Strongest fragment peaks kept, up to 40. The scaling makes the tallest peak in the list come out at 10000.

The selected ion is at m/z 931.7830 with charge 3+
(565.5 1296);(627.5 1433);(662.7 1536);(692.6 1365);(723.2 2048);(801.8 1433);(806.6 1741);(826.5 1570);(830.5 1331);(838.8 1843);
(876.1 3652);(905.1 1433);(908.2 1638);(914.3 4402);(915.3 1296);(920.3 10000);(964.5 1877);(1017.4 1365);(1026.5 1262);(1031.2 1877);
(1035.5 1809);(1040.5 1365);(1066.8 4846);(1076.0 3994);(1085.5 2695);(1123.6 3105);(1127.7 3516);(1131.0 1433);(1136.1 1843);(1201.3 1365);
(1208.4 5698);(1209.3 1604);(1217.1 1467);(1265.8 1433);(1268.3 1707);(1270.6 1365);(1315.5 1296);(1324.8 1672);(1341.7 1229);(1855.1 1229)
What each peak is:
1208.4: b23-H2O++
1066.8: y20-H2O++
1031.2: y19-H2O++
838.8: y15++
1035.5: b20++
1217.1: b23++
1040.5: y19++
1270.6: y11
1026.5: b20-H2O++
1341.7: y12
1855.1: b18
Likeliest peptide: VEANTEASTTIYTAATDDNTVTYTLK
Conf.: possible, 60%

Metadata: Organisms in this study: Bathymodiolus thermophilus and Bathymodiolus azoricus. Conditions of this sample: material: gill tissue. Proteolytic enzyme: trypsin. Fragments were measured at unit resolution, so match them within 0.5 m/z.